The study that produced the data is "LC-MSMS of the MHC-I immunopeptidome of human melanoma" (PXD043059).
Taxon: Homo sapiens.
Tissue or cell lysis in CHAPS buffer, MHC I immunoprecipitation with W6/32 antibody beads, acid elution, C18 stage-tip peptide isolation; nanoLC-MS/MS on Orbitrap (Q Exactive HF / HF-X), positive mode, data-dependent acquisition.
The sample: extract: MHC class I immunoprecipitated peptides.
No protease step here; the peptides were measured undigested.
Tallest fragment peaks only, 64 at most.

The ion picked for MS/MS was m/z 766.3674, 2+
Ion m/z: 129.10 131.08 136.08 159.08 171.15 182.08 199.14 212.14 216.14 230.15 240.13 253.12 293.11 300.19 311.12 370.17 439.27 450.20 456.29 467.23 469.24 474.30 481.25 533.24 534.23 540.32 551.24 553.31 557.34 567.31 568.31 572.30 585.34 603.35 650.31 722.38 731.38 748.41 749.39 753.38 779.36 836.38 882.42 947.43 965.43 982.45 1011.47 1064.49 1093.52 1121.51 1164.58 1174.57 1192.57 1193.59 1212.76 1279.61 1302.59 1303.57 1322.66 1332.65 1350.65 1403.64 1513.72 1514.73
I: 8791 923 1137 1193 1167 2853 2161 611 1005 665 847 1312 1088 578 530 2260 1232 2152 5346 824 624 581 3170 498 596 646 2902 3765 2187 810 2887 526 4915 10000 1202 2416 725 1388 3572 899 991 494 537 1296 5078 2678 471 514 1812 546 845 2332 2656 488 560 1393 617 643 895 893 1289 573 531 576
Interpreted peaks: b8 = 965.43, y1 = 182.08, b10 = 1192.57, b10-H2O = 1174.57, b9 = 1093.52, b11 = 1279.61, y2 = 253.12, b8-H2O = 947.43, b12 = 1350.65, b5 = 650.31, imm. Y = 136.08, b6 = 779.36, y7 = 753.38, a12 = 1322.66, b12-H2O = 1332.65, y5 = 567.31, b2 = 230.15, y11 = 1302.59, b2-H2O = 212.14, y12 = 1403.64, y10-H2O = 1121.51, y8 = 882.42, b7 = 836.38, y9 = 1011.47
Best hit: KTYQEEGEKVSAY (confident)
Elemental formula: C67H102N16O25; Share of listed intensity explained: 29%; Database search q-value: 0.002; Protein: Paraneoplastic antigen Ma2 (PNMA2, Q9UL42); Protein positions: 256-268; Taxon: Homo sapiens; Order not fixed by the main ion series: Y3-Q4